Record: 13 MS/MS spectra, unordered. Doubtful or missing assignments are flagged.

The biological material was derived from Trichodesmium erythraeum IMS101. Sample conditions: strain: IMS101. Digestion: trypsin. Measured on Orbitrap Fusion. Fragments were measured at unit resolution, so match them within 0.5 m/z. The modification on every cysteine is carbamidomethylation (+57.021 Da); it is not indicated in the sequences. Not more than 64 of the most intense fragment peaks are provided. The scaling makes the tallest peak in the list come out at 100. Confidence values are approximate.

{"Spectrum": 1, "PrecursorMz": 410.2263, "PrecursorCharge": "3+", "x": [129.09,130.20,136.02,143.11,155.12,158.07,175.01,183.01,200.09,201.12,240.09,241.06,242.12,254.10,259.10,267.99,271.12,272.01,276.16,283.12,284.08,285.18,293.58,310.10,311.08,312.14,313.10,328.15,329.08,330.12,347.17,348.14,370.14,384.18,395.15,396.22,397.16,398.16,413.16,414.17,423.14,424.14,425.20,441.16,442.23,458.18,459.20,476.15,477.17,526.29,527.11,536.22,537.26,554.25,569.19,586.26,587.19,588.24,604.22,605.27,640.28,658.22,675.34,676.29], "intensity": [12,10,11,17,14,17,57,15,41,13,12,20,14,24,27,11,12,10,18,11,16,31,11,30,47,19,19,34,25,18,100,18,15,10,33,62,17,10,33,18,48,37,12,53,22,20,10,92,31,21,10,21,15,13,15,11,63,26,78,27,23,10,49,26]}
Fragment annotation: 175.01 y1 +R | 276.16 y2 +T | 347.17 y3 +A | 476.15 y4 +E | 604.22 y5 +Q | 675.34 y6 +A | 395.15 y7^2 +I | 200.09 b2 +QA | 271.12 b3 +A | 328.15 b4 +G | 441.16 b5 +I | 554.25 b6 +I | 158.07 y1-NH3 | 259.10 y2-NH3 | 458.18 y4-H2O | 586.26 y5-H2O | 183.01 b2-NH3 | 254.10 b3-NH3 | 310.10 b4-H2O | 311.08 b4-NH3 | 423.14 b5-H2O | 536.22 b6-H2O | 605.27 y5 isotope | 676.29 y6 isotope
Ranked matches: {"QAAGIIAQEATR": "99%"}
Matched intensity: 54%; Cleavages seen: 10 of 11; Source protein: Small ribosomal subunit protein uS2 (rpsB, Q116Q2); Organism: Trichodesmium erythraeum; Residues the ladder does not order: Q1-A2

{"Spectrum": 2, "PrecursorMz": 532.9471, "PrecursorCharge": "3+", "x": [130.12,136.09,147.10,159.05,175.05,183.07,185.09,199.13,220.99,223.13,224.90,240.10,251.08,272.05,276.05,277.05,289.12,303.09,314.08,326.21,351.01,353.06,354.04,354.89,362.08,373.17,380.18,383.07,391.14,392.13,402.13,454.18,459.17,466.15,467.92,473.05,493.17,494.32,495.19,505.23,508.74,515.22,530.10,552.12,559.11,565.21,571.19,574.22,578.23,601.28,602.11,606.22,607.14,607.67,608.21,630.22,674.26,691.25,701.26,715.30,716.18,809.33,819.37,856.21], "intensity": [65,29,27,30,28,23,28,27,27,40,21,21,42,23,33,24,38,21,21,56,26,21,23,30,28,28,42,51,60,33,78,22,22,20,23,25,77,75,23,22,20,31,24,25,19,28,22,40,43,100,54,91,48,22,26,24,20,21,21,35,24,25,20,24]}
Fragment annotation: 147.10 y1 +K | 276.05 y2 +E | 391.14 y3 +D | 601.28 y5 +PI | 715.30 y6 +N | 674.26 y11^2 | 251.08 b2 +HI | 380.18 b3 +E | 493.17 b4 +L | 606.22 b5 +I | 223.13 a2 | 607.14 b5 isotope
Ranked matches: {"HIELIFENPIDEK": "99%"}
Matched intensity: 28%; Cleavages seen: 9 of 12; Source protein: Glycosyl transferase, group 1 (Tery_2168, Q113C3); Organism: Trichodesmium erythraeum; Residues the ladder does not order: H1-I2, F6-E7, P9-I10

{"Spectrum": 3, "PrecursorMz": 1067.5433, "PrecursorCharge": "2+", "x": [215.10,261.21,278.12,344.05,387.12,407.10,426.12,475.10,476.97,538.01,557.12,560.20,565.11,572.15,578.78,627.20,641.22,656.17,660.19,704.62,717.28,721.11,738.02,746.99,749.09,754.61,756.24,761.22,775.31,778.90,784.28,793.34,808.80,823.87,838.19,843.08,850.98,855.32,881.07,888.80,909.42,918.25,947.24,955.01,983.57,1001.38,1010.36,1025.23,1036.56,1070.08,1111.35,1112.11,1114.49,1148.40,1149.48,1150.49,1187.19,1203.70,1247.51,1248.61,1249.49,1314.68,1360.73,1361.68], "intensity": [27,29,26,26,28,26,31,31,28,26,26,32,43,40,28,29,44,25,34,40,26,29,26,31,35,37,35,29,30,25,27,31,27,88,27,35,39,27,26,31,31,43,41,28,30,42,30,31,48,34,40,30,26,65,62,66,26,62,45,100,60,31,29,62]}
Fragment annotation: 475.10 y4 | 660.19 y6 +NA | 1001.38 y9 +NNI | 1148.40 y10 +F | 1247.51 y11 +V | 1360.73 y12 +L | 1361.68 b12 | 557.12 b5-NH3 | 756.24 b7-H2O | 215.10 a2 | 344.05 a3
Ranked matches: {"EIEDSSLLVFNNINAVSNR": "90%"}
Matched intensity: 18%; Cleavages seen: 7 of 18; Source protein: Succinyl-CoA synthetase (ADP-forming) beta subunit (Tery_2750, Q110Z1); Organism: Trichodesmium erythraeum; Residues the ladder does not order: E1-L7, N14-A15, V16-R19

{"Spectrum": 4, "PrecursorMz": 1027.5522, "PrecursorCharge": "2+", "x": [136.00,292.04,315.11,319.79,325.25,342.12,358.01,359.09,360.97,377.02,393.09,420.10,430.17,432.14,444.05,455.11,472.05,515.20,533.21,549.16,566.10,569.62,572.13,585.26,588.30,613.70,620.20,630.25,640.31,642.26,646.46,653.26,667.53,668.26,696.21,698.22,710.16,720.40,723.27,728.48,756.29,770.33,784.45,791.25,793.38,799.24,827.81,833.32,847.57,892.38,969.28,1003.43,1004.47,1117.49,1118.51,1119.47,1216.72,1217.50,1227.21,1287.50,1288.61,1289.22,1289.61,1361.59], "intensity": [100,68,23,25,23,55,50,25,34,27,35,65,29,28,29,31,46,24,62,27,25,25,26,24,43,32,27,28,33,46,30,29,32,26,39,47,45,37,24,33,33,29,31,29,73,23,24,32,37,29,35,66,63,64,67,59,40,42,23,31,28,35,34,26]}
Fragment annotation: 420.10 y4 | 533.21 y5 +L | 646.46 y6 +I | 793.38 y7 +F | 1003.43 y9 +PI | 1117.49 y10 +N | 1216.72 y11 +V | 1287.50 y12 +A | 549.16 b5 | 696.21 b6 +F | 315.11 y3-H2O | 515.20 y5-H2O | 430.17 b4-H2O | 292.04 a3 | 668.26 a6 | 136.00 imm Y | 1288.61 y12 isotope
Ranked matches: {"GVYQTFAAVNPIFILSGEK": "99%"}
Matched intensity: 33%; Cleavages seen: 10 of 18; Source protein: tRNA (guanine(46)-N(7))-methyltransferase (Tery_1288, Q116F5); Organism: Trichodesmium erythraeum; Residues the ladder does not order: G1-T5, P11-I12, S16-K19

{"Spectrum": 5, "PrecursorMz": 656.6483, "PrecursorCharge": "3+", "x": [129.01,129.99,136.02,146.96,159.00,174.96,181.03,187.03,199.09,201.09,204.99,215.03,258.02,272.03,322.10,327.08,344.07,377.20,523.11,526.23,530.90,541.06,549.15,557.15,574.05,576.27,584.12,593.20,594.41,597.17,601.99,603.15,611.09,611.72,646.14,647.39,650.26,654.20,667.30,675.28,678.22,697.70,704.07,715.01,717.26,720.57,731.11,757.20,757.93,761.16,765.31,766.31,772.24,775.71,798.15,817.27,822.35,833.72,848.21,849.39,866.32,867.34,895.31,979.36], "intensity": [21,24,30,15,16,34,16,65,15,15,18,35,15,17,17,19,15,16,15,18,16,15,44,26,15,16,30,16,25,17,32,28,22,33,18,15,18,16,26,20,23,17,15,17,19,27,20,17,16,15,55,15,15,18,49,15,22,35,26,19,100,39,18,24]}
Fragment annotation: 174.96 y1 +R | 549.15 y4 +FIN | 678.22 y5 +E | 765.31 y6 +S | 866.32 y7 +T | 979.36 y8 +L | 215.03 b2 +TI | 344.07 b3 +E | 601.99 b11^2 | 272.03 y2-NH3 | 593.20 b11-H2O^2 | 187.03 a2 | 646.14 a6 or b12^2 | 766.31 y6 isotope | 867.34 y7 isotope
Ranked matches: {"TIESQDNNSLTSEFINR": "99%"}
Matched intensity: 35%; Cleavages seen: 8 of 16; Source protein: Methyltransferase type 11 (Tery_3753, Q10Y69); Organism: Trichodesmium erythraeum; Residues the ladder does not order: T1-I2, S4-S9, F14-N16

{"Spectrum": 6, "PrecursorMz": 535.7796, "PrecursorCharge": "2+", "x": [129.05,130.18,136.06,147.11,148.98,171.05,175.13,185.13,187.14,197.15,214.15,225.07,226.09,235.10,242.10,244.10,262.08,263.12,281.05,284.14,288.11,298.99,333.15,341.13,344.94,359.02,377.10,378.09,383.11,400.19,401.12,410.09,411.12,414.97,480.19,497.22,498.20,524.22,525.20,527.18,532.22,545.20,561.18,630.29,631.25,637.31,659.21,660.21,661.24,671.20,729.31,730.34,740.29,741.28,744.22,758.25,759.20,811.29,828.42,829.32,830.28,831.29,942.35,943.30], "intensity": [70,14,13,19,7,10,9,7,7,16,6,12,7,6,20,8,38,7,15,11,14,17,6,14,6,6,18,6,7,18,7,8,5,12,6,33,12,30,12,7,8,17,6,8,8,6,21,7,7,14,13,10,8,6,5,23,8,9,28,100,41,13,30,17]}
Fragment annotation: 147.11 y1 +K | 262.08 y2 +D | 377.10 y3 +D | 524.22 y4 +F | 671.20 y5 +F | 758.25 y6 +S | 829.32 y7 +A | 942.35 y8 +I | 242.10 b2 +KI | 400.19 b4 +AS | 129.05 y1-H2O | 244.10 y2-H2O | 359.02 y3-H2O | 740.29 y6-H2O | 811.29 y7-H2O | 225.07 b2-NH3 | 383.11 b4-NH3 | 214.15 a2 | 378.09 y3 isotope | 525.20 y4 isotope | 759.20 y6 isotope | 830.28 y7 isotope | 943.30 y8 isotope
Ranked matches: {"KIASFFDDK": "99%"}
Matched intensity: 54%; Cleavages seen: 8 of 8; Source protein: Nitrogenase protein alpha chain (nifD, O84929); Organism: Trichodesmium erythraeum; Residues the ladder does not order: none

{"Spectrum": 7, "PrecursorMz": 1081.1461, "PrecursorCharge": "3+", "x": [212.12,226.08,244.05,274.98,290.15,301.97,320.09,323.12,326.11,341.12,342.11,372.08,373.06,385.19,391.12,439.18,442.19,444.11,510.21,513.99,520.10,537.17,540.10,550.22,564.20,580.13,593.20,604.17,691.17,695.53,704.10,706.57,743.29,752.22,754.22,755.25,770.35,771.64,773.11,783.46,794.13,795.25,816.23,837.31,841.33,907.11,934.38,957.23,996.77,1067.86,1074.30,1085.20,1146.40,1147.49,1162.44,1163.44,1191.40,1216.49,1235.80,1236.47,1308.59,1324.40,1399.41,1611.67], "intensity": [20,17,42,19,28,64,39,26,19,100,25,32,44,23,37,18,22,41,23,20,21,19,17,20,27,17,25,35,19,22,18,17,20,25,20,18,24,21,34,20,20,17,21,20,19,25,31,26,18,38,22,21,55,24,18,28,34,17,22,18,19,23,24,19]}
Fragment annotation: 244.05 y2 +PK | 341.12 y3 +P | 442.19 y4 +T | 934.38 y8 | 1146.40 y10 +PD | 1235.80 y21^2 | 320.09 b3 +ATF | 391.12 b4 +A | 226.08 y2-H2O | 323.12 y3-H2O | 540.10 y5-NH3 | 373.06 b4-H2O | 444.11 b5-H2O | 841.33 a8 | 1147.49 y10 isotope
Ranked matches: {"ATFAAFYPNCYSVFGFHDPDFETDTPPK": "90%"}
Matched intensity: 32%; Cleavages seen: 8 of 27; Source protein: Uncharacterized protein (Tery_1093, Q116W5); Organism: Trichodesmium erythraeum; Residues the ladder does not order: A1-F3, A5-Y7, P8-D18, P19-D20, F21-D24, P27-K28

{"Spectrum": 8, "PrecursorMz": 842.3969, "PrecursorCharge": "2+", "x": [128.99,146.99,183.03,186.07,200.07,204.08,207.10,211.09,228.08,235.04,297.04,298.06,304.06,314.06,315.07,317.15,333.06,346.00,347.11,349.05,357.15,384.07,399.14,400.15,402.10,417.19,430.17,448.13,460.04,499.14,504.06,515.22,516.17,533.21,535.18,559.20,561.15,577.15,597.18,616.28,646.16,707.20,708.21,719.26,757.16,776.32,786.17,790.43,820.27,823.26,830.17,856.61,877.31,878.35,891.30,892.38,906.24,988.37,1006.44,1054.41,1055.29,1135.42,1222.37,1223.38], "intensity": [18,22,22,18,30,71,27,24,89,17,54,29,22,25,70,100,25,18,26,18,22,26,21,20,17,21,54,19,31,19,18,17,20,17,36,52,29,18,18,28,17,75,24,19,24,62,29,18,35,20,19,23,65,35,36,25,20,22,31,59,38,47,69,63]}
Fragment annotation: 146.99 y1 +K | 204.08 y2 +G | 317.15 y3 +L | 430.17 y4 +I | 559.20 y5 +E | 719.26 y6 +C | 776.32 y7 +G | 877.31 y8 +T | 1006.44 y9 +E | 1135.42 y10 +E | 1222.37 y11 +S | 228.08 b2 +LN | 315.07 b3 +S | 128.99 y1-H2O | 186.07 y2-H2O | 988.37 y9-H2O | 211.09 b2-NH3 | 297.04 b3-H2O | 891.30 b8-NH3 | 200.07 a2 | 878.35 y8 isotope | 892.38 b8-NH3 isotope | 1223.38 y11 isotope
Ranked matches: {"LNSFSEETGCEILGK": "99%"}
Matched intensity: 51%; Cleavages seen: 13 of 14; Source protein: cysteine synthase (Tery_4742, Q10VM5); Organism: Trichodesmium erythraeum; Residues the ladder does not order: L1-N2

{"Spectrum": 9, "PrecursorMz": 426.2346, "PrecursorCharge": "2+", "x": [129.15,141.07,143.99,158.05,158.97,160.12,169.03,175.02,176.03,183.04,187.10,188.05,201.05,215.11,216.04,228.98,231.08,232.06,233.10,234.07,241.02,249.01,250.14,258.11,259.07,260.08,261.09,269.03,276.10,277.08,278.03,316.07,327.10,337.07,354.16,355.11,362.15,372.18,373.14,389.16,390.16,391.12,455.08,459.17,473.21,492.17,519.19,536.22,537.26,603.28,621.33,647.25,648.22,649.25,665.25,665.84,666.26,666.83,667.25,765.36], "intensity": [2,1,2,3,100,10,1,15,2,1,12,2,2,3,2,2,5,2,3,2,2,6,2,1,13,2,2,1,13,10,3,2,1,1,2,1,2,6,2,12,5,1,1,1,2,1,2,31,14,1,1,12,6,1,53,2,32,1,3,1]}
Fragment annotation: 175.02 y1 +R | 276.10 y2 +T | 389.16 y3 +L | 536.22 y4 +F | 665.25 y5 +E | 187.10 b2 +SV | 316.07 b3 +E | 158.05 y1-NH3 | 259.07 y2-NH3 | 372.18 y3-NH3 | 519.19 y4-NH3 | 647.25 y5-H2O | 158.97 a2 | 537.26 y4 isotope
Ranked matches: {"SVEFLTR": "99%"}
Matched intensity: 67%; Cleavages seen: 5 of 6; Source protein: Pyruvate/2-oxoglutarate dehydrogenase complex,dihydrolipoamide dehydrogenase (E3) component (Tery_2251, Q112U4); Organism: Trichodesmium erythraeum; Residues the ladder does not order: S1-V2

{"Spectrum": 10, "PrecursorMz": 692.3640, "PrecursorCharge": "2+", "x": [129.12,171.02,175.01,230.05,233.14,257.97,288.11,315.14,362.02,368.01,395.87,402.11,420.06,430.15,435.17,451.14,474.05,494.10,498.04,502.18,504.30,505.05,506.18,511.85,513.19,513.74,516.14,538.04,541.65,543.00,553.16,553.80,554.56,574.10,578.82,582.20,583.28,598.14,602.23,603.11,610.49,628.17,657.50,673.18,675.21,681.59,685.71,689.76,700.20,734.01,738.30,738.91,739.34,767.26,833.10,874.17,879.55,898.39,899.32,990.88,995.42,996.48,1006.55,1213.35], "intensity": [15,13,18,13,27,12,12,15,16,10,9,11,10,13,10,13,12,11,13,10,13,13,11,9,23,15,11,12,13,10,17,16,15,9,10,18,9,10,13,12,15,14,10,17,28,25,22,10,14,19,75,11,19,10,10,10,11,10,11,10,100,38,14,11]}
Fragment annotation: 175.01 y1 +R | 288.11 y2 +L | 513.19 y4 +PQ | 738.30 y6 +PQ | 898.39 y7 +C | 995.42 y8 +P | 628.17 b5-H2O | 233.14 a2 | 996.48 y8 isotope
Ranked matches: {"IFQPCPQPQLR": "99%"}
Matched intensity: 31%; Cleavages seen: 6 of 10; Source protein: Thioesterase (Tery_1343, Q116B6); Organism: Trichodesmium erythraeum; Residues the ladder does not order: I1-Q3, P6-Q7, P8-Q9

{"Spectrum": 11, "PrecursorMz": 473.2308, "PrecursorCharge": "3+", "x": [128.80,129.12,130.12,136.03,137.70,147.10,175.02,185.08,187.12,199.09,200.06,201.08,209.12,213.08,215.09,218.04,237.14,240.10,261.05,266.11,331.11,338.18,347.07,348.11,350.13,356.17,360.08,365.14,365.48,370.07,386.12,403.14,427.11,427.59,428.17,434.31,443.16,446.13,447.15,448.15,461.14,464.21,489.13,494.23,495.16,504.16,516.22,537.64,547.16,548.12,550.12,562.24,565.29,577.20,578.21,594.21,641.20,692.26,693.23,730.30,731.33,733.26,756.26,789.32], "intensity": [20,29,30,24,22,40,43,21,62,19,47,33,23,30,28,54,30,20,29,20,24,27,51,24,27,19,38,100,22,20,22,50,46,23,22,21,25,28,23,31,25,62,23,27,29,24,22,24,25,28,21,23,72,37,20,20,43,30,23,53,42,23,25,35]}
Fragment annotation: 147.10 y1 +K | 218.04 y2 +A | 494.23 y4 +EF | 641.20 y5 +M(ox) | 756.26 y6 +D | 427.11 y7^2 +P | 464.21 b4 | 565.29 b5 +T | 200.06 a2 or y2-H2O | 365.14 y3 or b3
Ranked matches: {"NLHVTPDM(ox)EFAK": "99%"}
Matched intensity: 25%; Cleavages seen: 7 of 11; Source protein: Aldehyde decarbonylase (Tery_2280, Q112R8); Organism: Trichodesmium erythraeum; Residues the ladder does not order: N1-V4, E9-F10

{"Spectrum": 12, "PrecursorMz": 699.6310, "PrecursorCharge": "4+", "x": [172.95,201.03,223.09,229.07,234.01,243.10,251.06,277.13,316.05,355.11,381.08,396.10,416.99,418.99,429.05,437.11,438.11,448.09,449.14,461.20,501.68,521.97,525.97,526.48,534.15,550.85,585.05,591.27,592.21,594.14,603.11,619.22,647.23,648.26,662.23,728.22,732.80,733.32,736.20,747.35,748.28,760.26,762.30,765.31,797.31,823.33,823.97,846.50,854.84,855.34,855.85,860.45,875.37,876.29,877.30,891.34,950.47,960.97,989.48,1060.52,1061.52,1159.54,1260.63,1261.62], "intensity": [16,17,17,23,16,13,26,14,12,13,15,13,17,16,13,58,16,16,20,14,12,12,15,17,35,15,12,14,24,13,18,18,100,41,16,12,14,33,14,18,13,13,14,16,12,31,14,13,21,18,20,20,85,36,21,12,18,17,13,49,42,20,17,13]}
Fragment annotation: 234.01 y2 +SK | 381.08 y3 +F | 591.27 y5 +PL | 747.35 y6 +R | 860.45 y7 +L | 1060.52 y9 +SI | 1159.54 y10 +V | 1260.63 y11 +T | 733.32 y13^2 +GM(ox) | 797.31 y14^2 +E | 960.97 y17^2 +LVD | 251.06 b2 +HI | 437.11 b4 +AD | 534.15 b5 +P | 647.23 b6 +L | 760.26 b7 +I | 875.37 b8 +D | 223.09 a2 | 619.22 a6 | 854.84 y15^2 or b23^3 | 648.26 b6 isotope | 876.29 b8 isotope | 1261.62 y11 isotope
Ranked matches: {"HIADPLIDLVDEGM(ox)TVSILRPLFSK": "99%"}
Matched intensity: 51%; Cleavages seen: 16 of 24; Source protein: Metal-dependent carboxypeptidase (Tery_3995, Q10XK6); Organism: Trichodesmium erythraeum; Residues the ladder does not order: H1-I2, A3-D4, L9-D11, G13-M14, S17-I18, P21-L22, S24-K25

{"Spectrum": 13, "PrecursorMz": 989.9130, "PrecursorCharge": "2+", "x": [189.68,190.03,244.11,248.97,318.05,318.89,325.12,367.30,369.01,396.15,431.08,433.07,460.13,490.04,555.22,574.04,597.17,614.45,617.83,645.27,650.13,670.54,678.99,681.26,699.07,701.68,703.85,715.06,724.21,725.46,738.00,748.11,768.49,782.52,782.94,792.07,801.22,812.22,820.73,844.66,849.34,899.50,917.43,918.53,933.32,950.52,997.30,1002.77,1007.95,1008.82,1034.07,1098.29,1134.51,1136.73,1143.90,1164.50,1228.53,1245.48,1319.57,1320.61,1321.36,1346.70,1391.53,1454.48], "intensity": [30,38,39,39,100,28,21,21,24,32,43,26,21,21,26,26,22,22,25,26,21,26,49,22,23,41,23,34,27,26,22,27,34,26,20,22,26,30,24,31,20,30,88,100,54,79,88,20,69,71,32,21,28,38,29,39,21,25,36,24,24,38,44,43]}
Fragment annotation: 433.07 y3 +EER | 681.26 y5 +TM(ox) | 812.22 y6 +M | 997.30 y8 +GQ | 1454.48 y13 | 801.22 y14^2 +F | 248.97 b2 +TM(ox)
Ranked matches: {"TM(ox)EFAGETVGQMTM(ox)EER": "80%", "TM(ox)EFAGETVGQM(ox)TMEER": "5%"}
The doubt is over which residue is modified.
Source protein: Homoaconitate hydratase family protein (Tery_2728, Q111B2); Organism: Trichodesmium erythraeum